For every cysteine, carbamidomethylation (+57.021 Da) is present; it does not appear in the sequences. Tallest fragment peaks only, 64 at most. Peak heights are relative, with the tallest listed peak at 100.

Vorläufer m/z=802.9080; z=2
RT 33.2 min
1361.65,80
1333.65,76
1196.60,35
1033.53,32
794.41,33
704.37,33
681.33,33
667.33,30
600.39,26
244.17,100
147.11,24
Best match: LGTHYESIPVNQPK with a sodium ion in place of a proton (+21.982 Da); the site is not settled - 40%
Peak labels:
| m/z | ion |
|---|---|
| 147.11 | y1+ |
| 244.17 | y2+ |
| 667.33 | y11++ |
| 681.33 | b12++ |
| 794.41 | prec-NH3++ |
| 1033.53 | y9+ |
| 1196.60 | y10+ |
| 1333.65 | y11+ |
| 1361.65 | b12+ |

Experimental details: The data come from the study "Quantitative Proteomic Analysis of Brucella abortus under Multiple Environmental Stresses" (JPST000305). Sample origin: Brucella abortus. Sample conditions: strain: 104-M; material: cells. The proteins underwent trypsin digestion. The data come from Q Exactive.